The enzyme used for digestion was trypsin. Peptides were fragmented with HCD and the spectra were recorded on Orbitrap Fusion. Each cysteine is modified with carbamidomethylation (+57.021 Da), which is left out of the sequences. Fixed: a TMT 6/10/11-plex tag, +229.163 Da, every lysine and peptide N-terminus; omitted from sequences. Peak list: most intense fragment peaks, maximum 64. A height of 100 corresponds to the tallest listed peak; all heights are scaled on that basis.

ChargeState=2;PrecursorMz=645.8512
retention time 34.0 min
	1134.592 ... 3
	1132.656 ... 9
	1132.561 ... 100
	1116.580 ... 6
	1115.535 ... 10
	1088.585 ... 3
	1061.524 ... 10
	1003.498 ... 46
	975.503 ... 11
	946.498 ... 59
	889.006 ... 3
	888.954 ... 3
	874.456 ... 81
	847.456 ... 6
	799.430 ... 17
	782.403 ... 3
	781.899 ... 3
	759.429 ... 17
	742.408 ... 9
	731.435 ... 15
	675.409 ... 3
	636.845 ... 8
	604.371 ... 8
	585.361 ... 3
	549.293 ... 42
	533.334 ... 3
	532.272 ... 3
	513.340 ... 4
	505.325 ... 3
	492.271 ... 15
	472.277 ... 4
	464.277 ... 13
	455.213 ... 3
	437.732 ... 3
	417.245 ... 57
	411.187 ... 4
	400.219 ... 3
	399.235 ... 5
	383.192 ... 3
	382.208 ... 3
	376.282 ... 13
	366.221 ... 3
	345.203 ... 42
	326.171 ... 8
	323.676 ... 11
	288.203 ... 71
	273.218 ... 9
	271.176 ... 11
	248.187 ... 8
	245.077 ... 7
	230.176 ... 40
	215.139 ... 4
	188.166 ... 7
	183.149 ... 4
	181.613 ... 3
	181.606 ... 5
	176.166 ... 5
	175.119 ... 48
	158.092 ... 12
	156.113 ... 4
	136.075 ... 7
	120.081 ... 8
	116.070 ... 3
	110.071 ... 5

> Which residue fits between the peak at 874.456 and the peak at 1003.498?
The gap comes to 129.042. The residue that fits is glutamate (E), residue mass 129.043.

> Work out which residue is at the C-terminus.
R, arginine.

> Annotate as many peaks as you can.
* 120.081 = imm. F
* 158.092 = y1-NH3
* 175.119 = y1
* 245.077 = int(DE)
* 271.176 = y2-NH3
* 288.203 = y2
* 326.171 = int(PID)
* 383.192 = int(GPID)
* 399.235 = y3-H2O
* 400.219 = y7++
* 417.245 = y3
* 455.213 = int(PIDE)
* 464.277 = a2
* 492.271 = b2
* 532.272 = y4
* 549.293 = b3
* 636.845 = precursor-H2O++
* 742.408 = y6
* 759.429 = b5
* 782.403 = y7-NH3
* 799.430 = y7
* 874.456 = b6
* 946.498 = y8
* 975.503 = a7
* 1003.498 = b7
* 1088.585 = a8
* 1116.580 = b8

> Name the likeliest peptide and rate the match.
DFGPIDELR 0.99

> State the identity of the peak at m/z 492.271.
The annotation at m/z 492.271 is b2, which stands for the first 2 residues (DF), charge 1+.

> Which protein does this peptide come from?
Anaerobic dimethyl sulfoxide reductase chain B (dmsB, P18776), residues 151 to 159.

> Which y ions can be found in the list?
y1, y2, y3, y4, y6, y7 and y8.

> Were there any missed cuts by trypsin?
No site was missed.